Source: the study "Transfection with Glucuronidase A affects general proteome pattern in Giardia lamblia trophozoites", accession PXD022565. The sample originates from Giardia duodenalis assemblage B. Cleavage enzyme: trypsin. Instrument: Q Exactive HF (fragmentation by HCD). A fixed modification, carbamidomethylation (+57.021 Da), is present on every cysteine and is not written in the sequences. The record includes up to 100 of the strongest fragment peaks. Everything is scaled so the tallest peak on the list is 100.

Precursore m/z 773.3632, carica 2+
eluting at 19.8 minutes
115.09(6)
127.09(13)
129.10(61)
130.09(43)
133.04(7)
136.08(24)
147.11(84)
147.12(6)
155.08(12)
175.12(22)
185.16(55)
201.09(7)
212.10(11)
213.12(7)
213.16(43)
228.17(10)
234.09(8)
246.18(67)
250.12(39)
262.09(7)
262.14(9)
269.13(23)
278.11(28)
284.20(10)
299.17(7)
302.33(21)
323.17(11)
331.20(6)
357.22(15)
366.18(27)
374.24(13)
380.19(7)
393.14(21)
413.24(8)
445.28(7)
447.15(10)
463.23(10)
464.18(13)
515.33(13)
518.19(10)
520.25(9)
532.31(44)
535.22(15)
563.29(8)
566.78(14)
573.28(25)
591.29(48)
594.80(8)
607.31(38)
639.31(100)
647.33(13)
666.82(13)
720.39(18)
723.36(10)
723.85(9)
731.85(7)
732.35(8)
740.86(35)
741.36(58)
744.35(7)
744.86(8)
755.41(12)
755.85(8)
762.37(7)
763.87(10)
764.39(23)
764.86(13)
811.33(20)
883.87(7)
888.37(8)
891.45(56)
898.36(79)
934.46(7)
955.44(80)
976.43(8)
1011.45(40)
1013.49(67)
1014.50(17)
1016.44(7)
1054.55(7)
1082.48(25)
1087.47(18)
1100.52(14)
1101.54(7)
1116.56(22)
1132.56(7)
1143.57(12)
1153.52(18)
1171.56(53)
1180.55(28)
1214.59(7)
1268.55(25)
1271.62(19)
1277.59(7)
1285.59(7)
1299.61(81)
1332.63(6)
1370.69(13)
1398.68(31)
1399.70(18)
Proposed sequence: GPGGPPGAPGGPGGPM[Oxidation]NR 0.95
Mods: oxidation on M16
Chemical formula: C64H100N22O21S
Mass error: -2.3 ppm
Explained intensity: 32%
Observed mass: 1544.712 Da
Order not shown by the fragments: P9-G11, P12-G14, P15-N17
Identified fragments: 127.09 = a_2 | 155.08 = b_2 | 175.12 = y_1 | 212.10 = b_3 | 269.13 = b_4 | 323.17 = int(PPGA) | 366.18 = b_5 | 380.19 = int(PGAPG) | 463.23 = b_6 | 520.25 = b_7 | 563.29 = a_8 | 573.28 = b_8-H2O | 591.29 = b_8 | 607.31 = y_14-CH4SO^2 | 639.31 = y_14^2 | 741.36 = parent-CH4SO^2 | 744.35 = y_7 | 744.86 = y_17^2 | 891.45 = y_10-CH4SO | 955.44 = y_10 | 1013.49 = b_14 | 1116.56 = y_13-CH4SO | 1180.55 = y_13 | 1277.59 = y_14
Probably mixed in: VLAEVRDDDSAQVK (2+, m/z 772.90): 147.11 = y_1 | 213.16 = b_2 | 246.18 = y_2 | 284.20 = b_3 | 374.24 = y_3 | 413.24 = b_4 | 445.28 = y_4 | 532.31 = y_5 | 762.37 = y_7 | 1100.52 = b_10 | 1132.56 = y_10 | 1171.56 = b_11 | 1299.61 = b_12 | 1332.63 = y_12